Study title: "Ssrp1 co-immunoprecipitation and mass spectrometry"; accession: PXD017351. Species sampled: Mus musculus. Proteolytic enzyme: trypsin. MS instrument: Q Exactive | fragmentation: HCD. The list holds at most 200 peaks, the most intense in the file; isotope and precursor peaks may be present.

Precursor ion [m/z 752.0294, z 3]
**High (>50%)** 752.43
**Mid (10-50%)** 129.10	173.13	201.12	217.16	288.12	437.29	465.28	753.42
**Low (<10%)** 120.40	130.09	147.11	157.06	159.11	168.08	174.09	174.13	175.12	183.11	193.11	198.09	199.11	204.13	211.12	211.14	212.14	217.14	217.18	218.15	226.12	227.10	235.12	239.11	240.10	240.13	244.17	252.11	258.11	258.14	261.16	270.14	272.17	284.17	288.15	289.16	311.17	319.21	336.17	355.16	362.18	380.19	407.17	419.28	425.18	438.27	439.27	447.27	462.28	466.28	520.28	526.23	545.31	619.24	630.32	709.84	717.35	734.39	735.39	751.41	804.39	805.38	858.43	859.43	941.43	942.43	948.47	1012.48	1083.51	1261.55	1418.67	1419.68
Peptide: SLSSTSSSVPTHAAHSGDATTPR
Match confidence: firm, 99%
Molecular formula: C91H148N30O37
Theoretical neutral mass: 2253.0622 Da
Precursor error: +1.9 ppm
Intensity explained: 23%
Source protein: Rho GTPase-activating protein 7 (Dlc1, Q9R0Z9)
Species: Mus musculus
Precursor neutral mass: 2253.066 Da
Order not fixed by the main ion series: S1-L2, S4-V9, P10-H12, G17-D18, A19-T21
Fragment assignments:
173.13: a2+
174.13: a2+ iso1
175.12: y1+
183.11: b2-H2O+
201.12: b2+
270.14: b3-H2O+
272.17: y2+
288.12: int DAT
288.15: b3+
336.17: int PTH
545.31: y5+
709.84: y14++
717.35: y7+
804.39: y8+
941.43: y9+
942.43: y9+ iso1
1012.48: y10+
1083.51: y11+
1418.67: y14+
1419.68: y14+ iso1